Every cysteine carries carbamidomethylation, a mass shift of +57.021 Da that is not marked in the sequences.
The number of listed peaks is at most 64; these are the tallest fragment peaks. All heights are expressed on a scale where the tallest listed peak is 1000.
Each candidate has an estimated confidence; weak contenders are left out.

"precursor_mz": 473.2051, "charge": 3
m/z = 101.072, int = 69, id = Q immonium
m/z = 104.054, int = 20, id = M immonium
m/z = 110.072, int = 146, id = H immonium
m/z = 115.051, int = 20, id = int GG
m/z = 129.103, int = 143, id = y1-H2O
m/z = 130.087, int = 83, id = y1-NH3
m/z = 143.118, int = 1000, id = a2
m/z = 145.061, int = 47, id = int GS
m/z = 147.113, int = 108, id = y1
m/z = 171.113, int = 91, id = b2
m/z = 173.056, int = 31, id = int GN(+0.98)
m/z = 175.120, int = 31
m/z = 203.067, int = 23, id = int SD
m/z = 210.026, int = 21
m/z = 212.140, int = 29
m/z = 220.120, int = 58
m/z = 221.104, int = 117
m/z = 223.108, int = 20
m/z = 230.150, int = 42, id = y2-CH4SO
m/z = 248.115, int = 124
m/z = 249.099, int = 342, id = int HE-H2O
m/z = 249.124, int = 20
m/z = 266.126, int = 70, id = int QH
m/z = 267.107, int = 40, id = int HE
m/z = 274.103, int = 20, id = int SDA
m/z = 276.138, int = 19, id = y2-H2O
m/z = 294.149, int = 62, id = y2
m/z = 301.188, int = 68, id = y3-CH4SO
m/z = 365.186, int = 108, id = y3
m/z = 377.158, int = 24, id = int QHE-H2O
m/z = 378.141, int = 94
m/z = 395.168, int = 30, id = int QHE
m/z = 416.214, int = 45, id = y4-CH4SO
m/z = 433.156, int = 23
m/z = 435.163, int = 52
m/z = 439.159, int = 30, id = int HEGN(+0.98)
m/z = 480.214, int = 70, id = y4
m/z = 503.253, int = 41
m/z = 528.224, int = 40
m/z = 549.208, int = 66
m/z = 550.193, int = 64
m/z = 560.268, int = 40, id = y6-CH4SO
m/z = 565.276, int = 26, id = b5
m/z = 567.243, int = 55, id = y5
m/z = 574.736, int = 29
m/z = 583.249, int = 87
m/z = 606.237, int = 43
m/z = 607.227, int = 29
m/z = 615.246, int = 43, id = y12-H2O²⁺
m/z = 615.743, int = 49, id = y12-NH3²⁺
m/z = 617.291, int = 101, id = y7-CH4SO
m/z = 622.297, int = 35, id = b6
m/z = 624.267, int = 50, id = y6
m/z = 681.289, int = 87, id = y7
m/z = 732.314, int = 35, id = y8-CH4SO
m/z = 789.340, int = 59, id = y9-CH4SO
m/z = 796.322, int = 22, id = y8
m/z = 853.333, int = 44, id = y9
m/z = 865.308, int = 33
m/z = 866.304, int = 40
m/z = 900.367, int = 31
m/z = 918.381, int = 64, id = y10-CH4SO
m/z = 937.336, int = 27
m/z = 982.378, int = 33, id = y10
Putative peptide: GIQHEGN(+0.98)GGSDAM(+15.99)K (confidence 99%)
Mods: deamidation on N7 and oxidation on M13
Elemental formula: C55H88N18O24S
Calculated monoisotopic mass: 1416.5940 Da
Mass error: -0.3 ppm
Matched intensity: 76%
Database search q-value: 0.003
Neutral mass: 1416.593 Da
Order not shown by the fragments: G1-I2, Q3-H4

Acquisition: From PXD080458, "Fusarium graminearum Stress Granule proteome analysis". Source species: Fusarium graminearum. The sample: extract: stress granule-enriched fraction. Proteolysis was carried out with trypsin. Measurements were performed with Q Exactive as the instrument.